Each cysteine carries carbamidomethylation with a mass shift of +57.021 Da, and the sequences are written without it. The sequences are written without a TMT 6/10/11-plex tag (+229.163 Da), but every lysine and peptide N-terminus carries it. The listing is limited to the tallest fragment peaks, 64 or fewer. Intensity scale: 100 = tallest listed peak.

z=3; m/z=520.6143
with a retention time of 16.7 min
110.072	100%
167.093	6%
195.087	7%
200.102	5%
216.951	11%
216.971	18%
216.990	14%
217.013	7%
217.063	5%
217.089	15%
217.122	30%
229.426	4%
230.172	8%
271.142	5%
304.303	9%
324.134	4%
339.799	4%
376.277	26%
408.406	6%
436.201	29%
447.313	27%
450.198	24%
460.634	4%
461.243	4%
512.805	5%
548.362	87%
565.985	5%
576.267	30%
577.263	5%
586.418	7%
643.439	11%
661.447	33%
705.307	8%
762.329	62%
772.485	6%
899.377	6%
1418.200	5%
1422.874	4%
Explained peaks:
110.072	imm H
167.093	GH-28 internal
195.087	GH internal
230.172	whole tag
324.134	EGH internal
376.277	y1
447.313	y2
450.198	b6^2
461.243	b2
548.362	y3
576.267	b3
643.439	y4-18
661.447	y4
705.307	b4
762.329	b5
Top candidate: ACDEGHITAK (0.99)
Molecular formula: C60[13C]8H112N16[15N]2O21S | Precursor mass error: +2.0 ppm | Backbone bonds with an ion: 8 of 9 | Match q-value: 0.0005 | Organism: Rattus norvegicus

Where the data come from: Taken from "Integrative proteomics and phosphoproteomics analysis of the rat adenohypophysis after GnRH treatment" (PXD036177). The sample material stems from Rattus norvegicus. Sample details: material: adenohypophysis; multiplexed conditions: negative control and GnRH (gonadorelin) treated. Digest: trypsin. The instrument in this experiment was Q Exactive HF; ions were fragmented by HCD.